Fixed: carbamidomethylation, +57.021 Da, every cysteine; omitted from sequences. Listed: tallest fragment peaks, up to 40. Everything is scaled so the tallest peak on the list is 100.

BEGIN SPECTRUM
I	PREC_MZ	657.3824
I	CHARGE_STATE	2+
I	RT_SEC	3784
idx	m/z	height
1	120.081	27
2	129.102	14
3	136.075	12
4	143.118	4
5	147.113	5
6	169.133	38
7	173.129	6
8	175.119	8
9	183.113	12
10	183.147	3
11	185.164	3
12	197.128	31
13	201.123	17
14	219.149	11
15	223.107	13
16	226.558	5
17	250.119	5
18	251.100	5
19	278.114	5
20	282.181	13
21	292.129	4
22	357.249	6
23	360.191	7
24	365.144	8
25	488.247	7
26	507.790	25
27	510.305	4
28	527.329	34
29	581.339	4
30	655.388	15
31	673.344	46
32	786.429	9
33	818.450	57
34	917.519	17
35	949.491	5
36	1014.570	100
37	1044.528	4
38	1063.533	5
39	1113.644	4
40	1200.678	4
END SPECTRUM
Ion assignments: y(1) (175.119), y(5) (527.329), y(6) (655.388), y(7) (818.450), y(8) (917.519), y(9) (1014.570), y(9)^2 (507.790), y(10) (1113.644), y(11) (1200.678), b(2) (201.123), y(5)-NH3 (510.305), b(2)-H2O (183.113), b(3)-H2O (282.181), a(2) (173.129), int(VP-CO) (169.133), int(VP) (197.128), int(YQ) (292.129), int(PVY) (360.191), int(PVYQ) (488.247), imm(Y) (136.075)
Shortlist:
1) ISVPVYQPVGVR - very high
Chemical formula: C61H100N16O16 | Monoisotopic mass: 1312.7503 Da | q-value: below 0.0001 | Organism: Fervidobacterium pennivorans | Neutral mass: 1312.750 Da

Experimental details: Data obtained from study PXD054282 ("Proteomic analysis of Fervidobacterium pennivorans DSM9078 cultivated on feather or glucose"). Sample source (organism): Fervidobacterium pennivorans DSM 9078. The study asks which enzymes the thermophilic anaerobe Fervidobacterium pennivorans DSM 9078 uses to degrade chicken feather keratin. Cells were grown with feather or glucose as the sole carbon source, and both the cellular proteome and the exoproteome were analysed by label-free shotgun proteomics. The sample: strain: DSM 9078; genome: CP003260. Digestion: trypsin. The experiment used Orbitrap Exploris 480 as its mass spectrometer.